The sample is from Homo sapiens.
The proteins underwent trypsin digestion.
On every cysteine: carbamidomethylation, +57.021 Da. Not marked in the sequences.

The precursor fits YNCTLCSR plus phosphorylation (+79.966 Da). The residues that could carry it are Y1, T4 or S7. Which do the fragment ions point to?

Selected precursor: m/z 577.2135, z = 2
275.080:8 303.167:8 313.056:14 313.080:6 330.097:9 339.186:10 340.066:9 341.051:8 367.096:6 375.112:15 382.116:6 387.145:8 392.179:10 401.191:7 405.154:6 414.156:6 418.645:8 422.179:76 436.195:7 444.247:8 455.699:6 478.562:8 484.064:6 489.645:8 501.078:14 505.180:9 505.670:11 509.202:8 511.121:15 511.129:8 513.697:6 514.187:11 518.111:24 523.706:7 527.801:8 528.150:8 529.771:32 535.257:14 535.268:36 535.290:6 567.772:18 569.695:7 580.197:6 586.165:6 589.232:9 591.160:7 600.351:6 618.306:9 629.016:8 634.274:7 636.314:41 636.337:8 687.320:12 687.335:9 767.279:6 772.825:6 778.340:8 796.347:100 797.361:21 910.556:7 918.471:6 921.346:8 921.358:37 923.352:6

The site is Y1: Y(+79.97)NCTLCSR. The site that agrees with b3 at 518.111, y5 at 636.314 and y6 at 796.347 is Y1 and not T4. Fits Y1, not S7: y3 at 422.179, y5 at 636.314 and y6 at 796.347.

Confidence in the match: very strong
Marked peaks: int. NC (275.080) | b2-H2O (340.066) | b2-NH3 (341.051) | y3-NH3 (405.154) | y3 (422.179) | y7++ (455.699) | b3 (518.111) | y4 (535.268) | y5-H2O (618.306) | y5 (636.314) | y6-H2O (778.340) | y6 (796.347)